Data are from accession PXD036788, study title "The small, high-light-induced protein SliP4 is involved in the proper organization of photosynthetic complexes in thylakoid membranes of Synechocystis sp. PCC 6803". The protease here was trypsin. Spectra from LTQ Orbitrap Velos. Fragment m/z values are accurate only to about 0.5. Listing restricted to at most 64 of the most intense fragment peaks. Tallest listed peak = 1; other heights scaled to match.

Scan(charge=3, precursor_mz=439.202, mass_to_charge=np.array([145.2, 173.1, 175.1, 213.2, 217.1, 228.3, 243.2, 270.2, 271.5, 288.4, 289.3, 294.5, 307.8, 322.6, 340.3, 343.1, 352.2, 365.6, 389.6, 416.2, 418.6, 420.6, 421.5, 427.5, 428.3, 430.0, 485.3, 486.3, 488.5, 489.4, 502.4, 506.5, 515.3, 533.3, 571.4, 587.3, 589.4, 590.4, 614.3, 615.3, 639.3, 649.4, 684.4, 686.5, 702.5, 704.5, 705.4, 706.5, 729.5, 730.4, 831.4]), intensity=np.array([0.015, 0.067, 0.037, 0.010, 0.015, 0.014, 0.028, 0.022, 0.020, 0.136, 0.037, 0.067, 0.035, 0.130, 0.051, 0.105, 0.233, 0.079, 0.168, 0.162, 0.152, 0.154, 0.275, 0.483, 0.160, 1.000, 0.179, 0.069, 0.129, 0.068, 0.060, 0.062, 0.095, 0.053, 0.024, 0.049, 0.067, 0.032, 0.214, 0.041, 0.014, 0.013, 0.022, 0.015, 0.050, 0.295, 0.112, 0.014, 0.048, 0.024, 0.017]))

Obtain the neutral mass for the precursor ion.
1314.584 Da = 3 × (m/z − 1.00728).

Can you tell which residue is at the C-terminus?
Arginine [R].

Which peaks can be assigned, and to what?
| m/z | ion |
|---|---|
| 175.1 | y1 |
| 243.2 | y3(2+) |
| 294.5 | b5(2+) |
| 307.8 | y4(2+) |
| 343.1 | b6-H2O(2+) or b6-NH3(2+) |
| 352.2 | b6(2+) |
| 365.6 | y5(2+) |
| 485.3 | y3 |
| 571.4 | b9(2+) |
| 587.3 | b5 |
| 614.3 | y4 |
| 615.3 | y4 isotope |
| 684.4 | b6-H2O |
| 702.5 | b6 |
| 729.5 | y5 |
| 730.4 | y5 isotope |
| 831.4 | b7 |

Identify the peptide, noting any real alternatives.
{"KQDNTDEYFR": "very high, 99%"}

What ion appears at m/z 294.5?
m/z: 294.5 | Ion: b5(2+) | Description: the first 5 residues (KQDNT), charge 2+